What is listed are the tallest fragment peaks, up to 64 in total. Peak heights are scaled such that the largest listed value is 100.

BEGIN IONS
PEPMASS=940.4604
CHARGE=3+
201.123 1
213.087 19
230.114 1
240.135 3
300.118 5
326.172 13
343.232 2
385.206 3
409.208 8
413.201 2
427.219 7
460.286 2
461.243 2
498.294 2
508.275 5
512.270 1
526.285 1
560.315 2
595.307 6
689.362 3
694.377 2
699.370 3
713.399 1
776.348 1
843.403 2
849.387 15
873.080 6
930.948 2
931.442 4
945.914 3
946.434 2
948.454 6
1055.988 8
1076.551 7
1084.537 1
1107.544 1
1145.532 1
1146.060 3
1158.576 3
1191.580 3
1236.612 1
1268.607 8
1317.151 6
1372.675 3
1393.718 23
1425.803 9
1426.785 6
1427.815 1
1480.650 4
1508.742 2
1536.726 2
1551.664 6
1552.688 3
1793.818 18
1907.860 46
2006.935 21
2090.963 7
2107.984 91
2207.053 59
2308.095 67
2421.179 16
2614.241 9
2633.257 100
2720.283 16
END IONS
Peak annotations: 461.24 y5 | 560.32 y6 +V | 689.36 y7 +E | 849.39 y8 +C(+57.02) | 948.45 y9 +V | 1076.55 y10 +K | 1191.58 y11 +D | 1480.65 y13 +C(+57.02)E | 776.35 y14²⁺ +A | 1793.82 y16 +GK(+57.02) | 1907.86 y17 +N | 2006.94 y18 +V | 2107.98 y19 +T | 2207.05 y20 +V | 2308.10 y21 +T | 2421.18 y22 +L | 1268.61 y23²⁺ +D | 2633.26 y24 +P | 2720.28 y25 +S | 512.27 b5 | 2090.96 y19-NH3 | 595.31 b6-H2O | 694.38 b7-H2O | 201.12 internal-TV | 213.09 internal-PD | 300.12 internal-SPD | 326.17 internal-PDL | 413.20 internal-SPDL | 427.22 internal-PDLT | 526.29 internal-PDLTV
Best candidate: VSPDLTVTVNGK(+57.02)AC(+57.02)EDKVC(+57.02)EVSGAAR, moderate

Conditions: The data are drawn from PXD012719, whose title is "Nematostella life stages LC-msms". The analysed material came from Nematostella vectensis. Protease used: trypsin. Acquisition instrument: Q Exactive. These are deconvoluted peaks, so an ion of higher charge, the precursor included, can appear at its 1+ m/z.